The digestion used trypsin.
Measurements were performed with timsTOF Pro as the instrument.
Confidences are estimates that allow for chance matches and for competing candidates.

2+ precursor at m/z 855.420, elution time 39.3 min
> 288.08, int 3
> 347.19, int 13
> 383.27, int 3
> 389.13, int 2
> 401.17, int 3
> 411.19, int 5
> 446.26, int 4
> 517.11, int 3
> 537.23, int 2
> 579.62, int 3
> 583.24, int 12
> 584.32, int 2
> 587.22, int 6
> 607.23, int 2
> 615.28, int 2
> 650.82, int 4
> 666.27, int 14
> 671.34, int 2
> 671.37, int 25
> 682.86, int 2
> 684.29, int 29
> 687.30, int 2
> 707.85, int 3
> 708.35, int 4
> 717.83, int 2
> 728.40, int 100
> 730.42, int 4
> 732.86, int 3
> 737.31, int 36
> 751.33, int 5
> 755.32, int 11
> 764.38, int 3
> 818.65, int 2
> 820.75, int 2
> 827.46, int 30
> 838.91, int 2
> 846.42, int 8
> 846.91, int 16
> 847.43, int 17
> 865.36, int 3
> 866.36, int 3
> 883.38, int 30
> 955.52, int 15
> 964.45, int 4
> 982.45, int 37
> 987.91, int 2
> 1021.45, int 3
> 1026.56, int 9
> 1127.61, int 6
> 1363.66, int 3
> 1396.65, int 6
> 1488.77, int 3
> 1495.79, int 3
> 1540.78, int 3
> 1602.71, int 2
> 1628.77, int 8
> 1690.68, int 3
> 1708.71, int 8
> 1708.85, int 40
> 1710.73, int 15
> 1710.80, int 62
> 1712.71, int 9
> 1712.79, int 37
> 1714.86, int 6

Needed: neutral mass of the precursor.
By the relation M = (m/z − 1.00728) × 2, M is 1708.825 Da.

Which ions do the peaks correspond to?
728.40 y7, 982.45 b10, 737.31 b8-H2O, 883.38 b9, 827.46 y8, 684.29 b7, 671.37 y6, 846.91 parent-NH3^2+, 955.52 y9, 666.27 b7-H2O, 347.19 y3, 583.24 b6, 755.32 b8, 1026.56 y10, 846.42 parent-H2O^2+, 1396.65 y14-H2O, 1127.61 y11, 411.19 b4, 964.45 b10-H2O, 708.35 y14^2+ 13C, 446.26 y4, 1021.45 b11-H2O, 866.36 b9-NH3, 865.36 b9-H2O, 1363.66 b14, 288.08 int. DGD, 764.38 y15^2+, 707.85 y14^2+, 389.13 int. DGDT

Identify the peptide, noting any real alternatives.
{"(-17.03)-QAIDGDTAQVGPQVAEK": 0.99}